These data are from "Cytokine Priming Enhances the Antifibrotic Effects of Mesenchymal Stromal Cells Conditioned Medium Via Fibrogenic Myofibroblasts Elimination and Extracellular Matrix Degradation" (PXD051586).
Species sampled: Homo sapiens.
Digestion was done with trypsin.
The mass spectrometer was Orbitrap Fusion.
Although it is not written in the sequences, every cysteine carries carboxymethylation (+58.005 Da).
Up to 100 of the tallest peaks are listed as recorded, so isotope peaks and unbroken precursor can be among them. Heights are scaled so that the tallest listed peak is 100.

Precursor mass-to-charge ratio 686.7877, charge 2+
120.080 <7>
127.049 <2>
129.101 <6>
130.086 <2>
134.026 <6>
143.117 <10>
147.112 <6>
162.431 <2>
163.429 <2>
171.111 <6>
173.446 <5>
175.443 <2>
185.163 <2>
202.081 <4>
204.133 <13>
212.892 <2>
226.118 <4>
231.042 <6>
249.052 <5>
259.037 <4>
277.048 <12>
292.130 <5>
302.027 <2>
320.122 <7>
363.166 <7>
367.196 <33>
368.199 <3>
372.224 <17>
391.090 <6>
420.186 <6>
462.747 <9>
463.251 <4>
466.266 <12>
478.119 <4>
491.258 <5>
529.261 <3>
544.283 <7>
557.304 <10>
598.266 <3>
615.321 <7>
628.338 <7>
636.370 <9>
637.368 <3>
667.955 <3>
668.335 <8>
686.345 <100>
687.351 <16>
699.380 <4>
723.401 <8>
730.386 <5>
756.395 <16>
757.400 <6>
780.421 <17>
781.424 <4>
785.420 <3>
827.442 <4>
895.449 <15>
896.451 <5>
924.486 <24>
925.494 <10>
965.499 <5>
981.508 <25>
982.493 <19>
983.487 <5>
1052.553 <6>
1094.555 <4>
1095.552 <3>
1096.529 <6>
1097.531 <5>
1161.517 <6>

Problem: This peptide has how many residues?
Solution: It has 13 residues.

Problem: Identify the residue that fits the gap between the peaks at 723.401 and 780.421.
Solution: The spacing comes out at 57.020. That corresponds to glycine (G), residue mass 57.021.

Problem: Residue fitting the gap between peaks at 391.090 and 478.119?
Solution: Delta = 87.029; match: serine (S) (residue mass 87.032).

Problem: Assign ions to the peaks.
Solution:
| m/z | ion |
|---|---|
| 129.101 | y1-H2O |
| 130.086 | y1-NH3 |
| 134.026 | a1 |
| 147.112 | y1 |
| 202.081 | internal-GSG |
| 204.133 | y2 |
| 249.052 | a2 |
| 259.037 | b2-H2O |
| 277.048 | b2 |
| 367.196 | y3 |
| 368.199 | y3 13C |
| 391.090 | b3 |
| 466.266 | y4 |
| 478.119 | b4 |
| 636.370 | y6 |
| 637.368 | y6 13C |
| 723.401 | y7 |
| 780.421 | y8 |
| 781.424 | y8 13C |
| 895.449 | y9 |
| 896.451 | y9 13C |
| 1096.529 | y11 |
| 1097.531 | y11 13C |

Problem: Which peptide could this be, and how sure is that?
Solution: CDNSDGSGLVYGK
Probability: 0.99
Competing matches: none

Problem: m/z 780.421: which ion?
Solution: m/z 780.421 = y8; the last 8 residues (GSGLVYGK), charge 1+.

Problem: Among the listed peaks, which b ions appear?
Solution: b2, b3 and b4.